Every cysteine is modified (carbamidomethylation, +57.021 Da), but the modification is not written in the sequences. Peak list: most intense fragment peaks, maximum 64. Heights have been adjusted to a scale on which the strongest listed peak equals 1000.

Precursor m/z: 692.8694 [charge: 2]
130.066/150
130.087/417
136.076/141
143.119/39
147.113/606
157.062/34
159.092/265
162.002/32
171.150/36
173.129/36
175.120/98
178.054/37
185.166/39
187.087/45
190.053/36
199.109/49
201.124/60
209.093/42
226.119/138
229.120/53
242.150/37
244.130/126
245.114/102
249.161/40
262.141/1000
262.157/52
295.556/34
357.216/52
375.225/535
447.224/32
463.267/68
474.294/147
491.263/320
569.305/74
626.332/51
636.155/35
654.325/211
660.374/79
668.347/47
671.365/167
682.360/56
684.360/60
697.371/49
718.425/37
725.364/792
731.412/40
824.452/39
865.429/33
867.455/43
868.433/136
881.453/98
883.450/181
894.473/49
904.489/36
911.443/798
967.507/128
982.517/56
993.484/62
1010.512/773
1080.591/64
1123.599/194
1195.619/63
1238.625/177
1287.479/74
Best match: (carb)-KVM(ox)HLQDVEVK 0.80; alternatively K(carb)VM(ox)HLQDVEVK 0.05
These differ only in where the modification sits.
Protein: E3 ubiquitin-protein ligase TRIM4 (TRIM4, Q9C037) | Protein positions: 173-183 | Taxon: Homo sapiens | Precursor neutral mass: 1383.724 Da
Ion assignments for the leading candidate: 130.09 [y1-NH3+], 147.11 [y1+], 201.12 [VE-CO internal], 229.12 [VE internal], 242.15 [LQ internal], 357.22 [y3-H2O+], 375.23 [y3+], 447.22 [b7-H2O++], 474.29 [y4+], 684.36 [p-NH3++], 883.45 [a7+], 911.44 [b7+], 982.52 [a8+], 993.48 [b8-NH3+], 1010.51 [b8+], 1195.62 [y10-H2O+], 1238.63 [b10+]

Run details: Sample species: Homo sapiens. Digestion was done with trypsin. Fragmentation was carried out by HCD, with Q Exactive HF as the instrument.